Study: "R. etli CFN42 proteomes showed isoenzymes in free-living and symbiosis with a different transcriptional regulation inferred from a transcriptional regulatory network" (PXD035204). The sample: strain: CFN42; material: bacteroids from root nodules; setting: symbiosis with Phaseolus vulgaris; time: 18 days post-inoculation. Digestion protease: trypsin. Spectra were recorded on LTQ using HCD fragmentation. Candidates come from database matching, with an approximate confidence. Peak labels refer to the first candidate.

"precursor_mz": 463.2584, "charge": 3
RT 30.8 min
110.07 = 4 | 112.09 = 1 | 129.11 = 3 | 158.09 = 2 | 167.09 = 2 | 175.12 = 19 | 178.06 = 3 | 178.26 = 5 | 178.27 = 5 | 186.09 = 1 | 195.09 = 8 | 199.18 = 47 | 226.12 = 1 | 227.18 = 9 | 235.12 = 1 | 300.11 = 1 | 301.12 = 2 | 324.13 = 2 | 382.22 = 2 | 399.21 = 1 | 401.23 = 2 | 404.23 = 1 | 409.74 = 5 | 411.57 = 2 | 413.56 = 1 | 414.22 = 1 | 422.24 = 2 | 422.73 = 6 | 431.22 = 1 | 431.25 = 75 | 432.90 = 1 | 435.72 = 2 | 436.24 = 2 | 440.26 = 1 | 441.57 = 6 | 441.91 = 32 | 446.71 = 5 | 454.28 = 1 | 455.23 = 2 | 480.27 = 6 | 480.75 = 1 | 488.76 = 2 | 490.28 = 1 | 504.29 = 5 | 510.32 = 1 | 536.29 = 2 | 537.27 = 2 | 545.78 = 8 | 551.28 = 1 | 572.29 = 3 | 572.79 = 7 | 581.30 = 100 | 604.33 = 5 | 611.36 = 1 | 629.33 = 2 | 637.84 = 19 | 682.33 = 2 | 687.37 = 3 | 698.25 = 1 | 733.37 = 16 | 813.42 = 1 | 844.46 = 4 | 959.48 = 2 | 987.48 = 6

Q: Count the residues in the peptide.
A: Length: 12 residues.

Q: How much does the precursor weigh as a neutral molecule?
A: 1386.753 Da [(m/z − 1.00728) × 3].

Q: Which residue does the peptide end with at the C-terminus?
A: That is arginine (R).

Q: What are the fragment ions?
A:
y1 +R	175.12
y4 +PAH	480.27
y7^2 +PQR	431.25
y8^2 +D	488.76
y9^2 +N	545.78
y10^2 +A	581.30
y11^2 +I	637.84
b2 +LI	227.18
y1-NH3	158.09
y7-NH3	844.46
y7-NH3^2	422.73
y8-NH3	959.48
y9-NH3^2	537.27
y10-H2O^2	572.29
y10-NH3^2	572.79
y11-NH3^2	629.33
a2	199.18
internal AN	186.09
internal PQ	226.12
internal AND	301.12
internal PQR	382.22
internal PQRPAH	687.37
imm H	110.07
imm R-NH3	112.09

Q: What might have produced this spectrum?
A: LIANDPQRPAHR [0.99]

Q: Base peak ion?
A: What appears at m/z 581.30 is y10^2, namely the last 10 residues (ANDPQRPAHR), charge 2+.